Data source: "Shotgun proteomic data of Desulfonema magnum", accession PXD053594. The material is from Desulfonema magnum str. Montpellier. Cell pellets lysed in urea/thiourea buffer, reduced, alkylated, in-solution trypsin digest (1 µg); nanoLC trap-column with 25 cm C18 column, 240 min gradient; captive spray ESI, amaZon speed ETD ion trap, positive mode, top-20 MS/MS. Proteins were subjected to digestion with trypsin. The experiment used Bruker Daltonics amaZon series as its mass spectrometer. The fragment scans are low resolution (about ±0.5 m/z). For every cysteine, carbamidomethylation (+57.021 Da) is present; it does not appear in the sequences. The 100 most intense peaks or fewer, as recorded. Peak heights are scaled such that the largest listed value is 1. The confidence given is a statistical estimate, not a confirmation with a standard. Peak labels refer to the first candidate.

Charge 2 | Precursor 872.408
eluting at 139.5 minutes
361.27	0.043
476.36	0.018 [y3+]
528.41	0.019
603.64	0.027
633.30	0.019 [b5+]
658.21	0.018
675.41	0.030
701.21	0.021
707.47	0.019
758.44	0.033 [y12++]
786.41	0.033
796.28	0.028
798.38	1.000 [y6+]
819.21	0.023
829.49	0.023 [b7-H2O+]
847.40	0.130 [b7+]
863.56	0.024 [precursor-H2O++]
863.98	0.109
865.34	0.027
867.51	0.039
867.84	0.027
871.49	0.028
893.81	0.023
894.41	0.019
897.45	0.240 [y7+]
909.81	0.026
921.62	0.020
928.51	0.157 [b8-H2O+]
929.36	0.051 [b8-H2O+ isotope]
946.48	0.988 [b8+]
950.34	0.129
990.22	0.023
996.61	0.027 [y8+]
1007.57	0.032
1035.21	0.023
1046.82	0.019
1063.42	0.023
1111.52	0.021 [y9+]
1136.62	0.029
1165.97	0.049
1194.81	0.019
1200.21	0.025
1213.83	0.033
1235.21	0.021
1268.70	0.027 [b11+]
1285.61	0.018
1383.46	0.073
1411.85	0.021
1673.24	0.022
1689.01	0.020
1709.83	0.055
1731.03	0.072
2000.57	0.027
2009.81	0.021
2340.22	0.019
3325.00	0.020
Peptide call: LDCIMDVVPPQDWR
Confidence: 0.99
PTMs: only the fixed ones
Matched intensity: 67%
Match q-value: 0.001
Protein match: Methylene-tetrahydrofolate reductase C terminal domain-containing protein (dnm_036660, A0A975BLW3)
Observed mass: 1742.801 Da
Stretches of unproven order: L1-D2, C3-M5, P9-Q11, D12-R14